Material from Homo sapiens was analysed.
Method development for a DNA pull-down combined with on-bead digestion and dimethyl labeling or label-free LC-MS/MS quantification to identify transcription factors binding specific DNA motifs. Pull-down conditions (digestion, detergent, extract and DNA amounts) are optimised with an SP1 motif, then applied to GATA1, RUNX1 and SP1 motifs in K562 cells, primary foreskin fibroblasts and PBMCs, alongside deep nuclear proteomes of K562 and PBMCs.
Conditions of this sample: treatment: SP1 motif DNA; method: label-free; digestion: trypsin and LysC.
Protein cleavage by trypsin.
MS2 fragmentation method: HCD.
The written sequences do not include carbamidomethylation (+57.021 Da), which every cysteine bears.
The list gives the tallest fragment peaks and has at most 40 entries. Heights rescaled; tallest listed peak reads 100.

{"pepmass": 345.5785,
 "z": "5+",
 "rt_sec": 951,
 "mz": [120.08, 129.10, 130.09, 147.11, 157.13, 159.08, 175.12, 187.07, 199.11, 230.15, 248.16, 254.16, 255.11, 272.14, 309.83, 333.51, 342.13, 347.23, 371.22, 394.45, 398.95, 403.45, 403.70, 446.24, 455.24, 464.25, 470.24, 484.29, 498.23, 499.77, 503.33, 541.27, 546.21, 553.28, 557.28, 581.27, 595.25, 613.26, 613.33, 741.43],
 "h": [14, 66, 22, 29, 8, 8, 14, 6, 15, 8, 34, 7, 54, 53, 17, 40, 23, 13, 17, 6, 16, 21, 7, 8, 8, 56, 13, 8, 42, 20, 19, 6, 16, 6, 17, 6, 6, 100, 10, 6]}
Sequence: IDRPEDAGEKEHVTK
Match probability: 99%
Formula: C72H118N22O27
Monoisotopic mass: 1722.8537 Da
Intensity explained: 51%
Neutral mass: 1722.856 Da
Stretches of unproven order: I1-E5, G8-E9
Fragment matches: y1-18 = 129.10, y1-17 = 130.09, y1 = 147.11, y2-18 = 230.15, y2 = 248.16, y8^3 = 309.83, y9^3 = 333.51, int PED = 342.13, y3 = 347.23, y6^2 = 371.22, y8-18^2 = 455.24, y8^2 = 464.25, y4 = 484.29, int DRPE = 498.23, y9^2 = 499.77, y10^2 = 557.28, y5 = 613.33